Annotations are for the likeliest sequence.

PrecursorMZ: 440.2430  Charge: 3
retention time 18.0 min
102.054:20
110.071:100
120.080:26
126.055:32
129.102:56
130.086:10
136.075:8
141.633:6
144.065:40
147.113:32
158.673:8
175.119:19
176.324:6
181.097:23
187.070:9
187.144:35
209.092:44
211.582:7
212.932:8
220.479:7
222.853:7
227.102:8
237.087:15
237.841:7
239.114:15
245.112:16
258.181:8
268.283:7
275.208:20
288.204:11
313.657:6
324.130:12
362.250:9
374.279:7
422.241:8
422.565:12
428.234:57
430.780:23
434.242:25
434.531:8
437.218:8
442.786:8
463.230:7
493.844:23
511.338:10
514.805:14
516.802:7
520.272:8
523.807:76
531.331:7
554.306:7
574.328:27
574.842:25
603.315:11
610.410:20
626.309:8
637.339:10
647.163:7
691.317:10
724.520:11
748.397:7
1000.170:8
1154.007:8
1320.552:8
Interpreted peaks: 147.113 = y1, 275.208 = y2, 374.279 = y3, 511.338 = y4, 610.410 = y5, 362.250 = y6 2+, 430.780 = y7 2+, 523.807 = y9 2+, 574.328 = y10 2+, 129.102 = y1-H2O, 130.086 = y1-NH3, 258.181 = y2-NH3, 514.805 = y9-H2O 2+, 691.317 = b6-H2O, 144.065 = a1, 245.112 = a2, 434.242 = precursor-H2O 3+, 324.130 = internal-GEH, 437.218 = internal-GEHL, 102.054 = imm E, 110.071 = imm H
Candidate peptides:
1) (ac)-ETGEHLVHVKK | 99%
PTMs: acetylation on the N-terminus
Molecular formula: C58H95N17O18
Mass error: +2.3 ppm
Explained intensity: 49%
Bond coverage: 9 of 10
Protein: Filamin-A (FLNA, P21333)
Position in protein: 2015-2025
Species: Homo sapiens
Neutral mass: 1317.707 Da
Order taken from the database: G3-E4

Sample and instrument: This one is from Homo sapiens. Proteolysis was carried out with trypsin. Fragmentation = HCD.